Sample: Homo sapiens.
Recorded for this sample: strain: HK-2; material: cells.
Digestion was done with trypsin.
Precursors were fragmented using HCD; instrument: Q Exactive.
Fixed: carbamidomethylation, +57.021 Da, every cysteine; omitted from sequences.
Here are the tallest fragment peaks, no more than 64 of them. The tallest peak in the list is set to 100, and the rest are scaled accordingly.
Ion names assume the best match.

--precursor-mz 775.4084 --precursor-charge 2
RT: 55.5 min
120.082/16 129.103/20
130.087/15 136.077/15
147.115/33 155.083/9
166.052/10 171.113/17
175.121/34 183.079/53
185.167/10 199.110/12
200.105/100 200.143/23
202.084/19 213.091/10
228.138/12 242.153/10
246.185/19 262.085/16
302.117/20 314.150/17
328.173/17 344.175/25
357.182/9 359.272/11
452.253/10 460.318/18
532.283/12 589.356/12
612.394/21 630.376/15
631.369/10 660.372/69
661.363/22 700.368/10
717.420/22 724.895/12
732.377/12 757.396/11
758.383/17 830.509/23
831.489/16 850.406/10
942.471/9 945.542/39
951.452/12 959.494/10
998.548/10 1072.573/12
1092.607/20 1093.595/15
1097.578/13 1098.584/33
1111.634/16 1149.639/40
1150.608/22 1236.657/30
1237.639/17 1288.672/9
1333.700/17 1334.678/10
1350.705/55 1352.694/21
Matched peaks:
y1	147.115
y2	246.185
y3	359.272
y4	460.318
y5	589.356
y6	717.420
y7	830.509
y8	945.542
y9	1092.607
y10	1149.639
y11	1236.657
y12	1350.705
b2	200.105
b3	314.150
y1-H2O	129.103
y1-NH3	130.087
b2-NH3	183.079
DLQ internal	357.182
Imm-F	120.082
Assignment: AQNSGFDLQETLVK
Reliability: 99%
Mods: none | Theoretical neutral mass: 1548.7784 Da | Share of listed intensity explained: 43% | Bonds covered: 12 of 13 | From protein: T-complex protein 1 subunit zeta (CCT6A, P40227) | Location: 452-465 | Protein's organism: Homo sapiens | Neutral mass: 1548.802 Da | Order not fixed by the main ion series: A1-Q2